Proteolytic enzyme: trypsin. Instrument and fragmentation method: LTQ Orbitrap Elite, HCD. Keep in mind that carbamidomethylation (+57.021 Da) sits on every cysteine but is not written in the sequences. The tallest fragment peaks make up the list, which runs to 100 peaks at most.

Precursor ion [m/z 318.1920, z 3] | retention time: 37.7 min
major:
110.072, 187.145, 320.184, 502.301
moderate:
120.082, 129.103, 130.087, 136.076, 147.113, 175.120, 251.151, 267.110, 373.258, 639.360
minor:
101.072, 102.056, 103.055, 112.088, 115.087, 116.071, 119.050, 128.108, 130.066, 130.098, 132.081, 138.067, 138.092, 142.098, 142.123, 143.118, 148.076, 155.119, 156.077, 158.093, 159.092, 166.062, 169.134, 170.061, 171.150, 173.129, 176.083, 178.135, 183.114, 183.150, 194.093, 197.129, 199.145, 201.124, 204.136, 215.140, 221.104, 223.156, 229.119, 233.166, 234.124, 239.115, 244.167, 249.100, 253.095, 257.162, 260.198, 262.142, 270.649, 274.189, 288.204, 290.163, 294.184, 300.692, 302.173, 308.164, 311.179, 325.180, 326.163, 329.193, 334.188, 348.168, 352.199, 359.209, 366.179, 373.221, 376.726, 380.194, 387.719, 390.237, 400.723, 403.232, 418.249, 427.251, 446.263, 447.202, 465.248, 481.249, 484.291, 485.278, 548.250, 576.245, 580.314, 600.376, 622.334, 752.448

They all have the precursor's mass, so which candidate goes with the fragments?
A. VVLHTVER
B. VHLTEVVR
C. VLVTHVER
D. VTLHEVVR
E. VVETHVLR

D; VTLHEVVR.

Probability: 99%
Interpreted peaks: imm E 102.056 | imm H 110.072 | imm R-NH3 112.088 | y1-NH3 158.093 | internal VV-CO 171.150 | a2 173.129 | y1 175.120 | b2-H2O 183.114 | internal TL-CO 187.145 | internal TL-H2O 197.129 | internal VV 199.145 | b2 201.124 | internal TL 215.140 | internal LH-CO 223.156 | internal EV 229.119 | internal HE-CO 239.115 | internal HE-H2O 249.100 | internal LH 251.151 | y2-NH3 257.162 | internal HE 267.110 | y2 274.189 | y5-H2O^2+ 311.179 | y5^2+ 320.184 | internal TLH-H2O 334.188 | internal HEV-H2O 348.168 | internal TLH 352.199 | internal HEV 366.179 | y3 373.258 | y6^2+ 376.726 | internal LHE 380.194 | y7-H2O^2+ 418.249 | y7^2+ 427.251 | internal HEVV 465.248 | y4-H2O 484.291 | y4-NH3 485.278 | y4 502.301 | b5 580.314 | y5-NH3 622.334 | y5 639.360 | y6 752.448